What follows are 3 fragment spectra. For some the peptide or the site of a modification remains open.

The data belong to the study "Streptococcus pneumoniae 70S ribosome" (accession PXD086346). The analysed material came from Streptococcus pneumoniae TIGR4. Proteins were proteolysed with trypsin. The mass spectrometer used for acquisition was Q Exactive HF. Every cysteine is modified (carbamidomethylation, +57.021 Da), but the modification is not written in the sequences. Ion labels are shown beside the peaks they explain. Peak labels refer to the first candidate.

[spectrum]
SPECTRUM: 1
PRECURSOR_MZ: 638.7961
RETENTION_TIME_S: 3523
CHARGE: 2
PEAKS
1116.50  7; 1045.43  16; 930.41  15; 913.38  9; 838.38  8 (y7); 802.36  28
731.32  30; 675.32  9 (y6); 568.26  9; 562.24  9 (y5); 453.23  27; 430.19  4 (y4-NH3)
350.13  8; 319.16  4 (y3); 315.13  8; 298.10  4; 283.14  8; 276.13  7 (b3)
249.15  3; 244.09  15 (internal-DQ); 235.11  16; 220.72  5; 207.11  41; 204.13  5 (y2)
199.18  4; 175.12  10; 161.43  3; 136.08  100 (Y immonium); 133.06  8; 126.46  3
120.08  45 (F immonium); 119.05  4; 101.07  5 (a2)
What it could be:
1. GAFYYLDQDGK (0.99)
Share of listed intensity explained: 44% | Cleavages seen: 6 of 10 | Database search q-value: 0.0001 | Taxon: Streptococcus pneumoniae

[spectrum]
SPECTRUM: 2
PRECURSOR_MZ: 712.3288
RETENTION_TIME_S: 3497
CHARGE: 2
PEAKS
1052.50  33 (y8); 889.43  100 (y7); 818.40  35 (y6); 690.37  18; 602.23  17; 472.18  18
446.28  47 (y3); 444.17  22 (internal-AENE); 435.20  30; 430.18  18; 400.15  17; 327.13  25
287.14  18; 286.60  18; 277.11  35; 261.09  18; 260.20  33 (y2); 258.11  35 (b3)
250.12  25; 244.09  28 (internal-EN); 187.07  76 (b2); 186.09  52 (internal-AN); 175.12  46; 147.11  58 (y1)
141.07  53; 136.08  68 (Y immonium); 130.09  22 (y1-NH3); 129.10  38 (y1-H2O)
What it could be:
1. ADANYAENEWLK (0.50)
2. ADANYAENEWIK (0.50)
The sequence fits with Ile and with Leu.

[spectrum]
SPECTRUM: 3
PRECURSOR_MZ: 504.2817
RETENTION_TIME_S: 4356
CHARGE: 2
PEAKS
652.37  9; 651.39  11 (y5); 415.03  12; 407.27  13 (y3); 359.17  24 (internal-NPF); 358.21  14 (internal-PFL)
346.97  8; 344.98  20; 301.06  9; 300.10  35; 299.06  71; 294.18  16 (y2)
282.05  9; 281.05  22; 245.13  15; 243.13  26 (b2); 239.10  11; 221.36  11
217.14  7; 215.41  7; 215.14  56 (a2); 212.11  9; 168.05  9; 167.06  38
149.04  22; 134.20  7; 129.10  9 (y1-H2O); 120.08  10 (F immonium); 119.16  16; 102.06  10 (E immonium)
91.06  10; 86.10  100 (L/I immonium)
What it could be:
1. LENPFLFK (0.98)
Share of listed intensity explained: 45% | Cleavages seen: 4 of 7 | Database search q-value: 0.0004 | Taxon: Streptococcus pneumoniae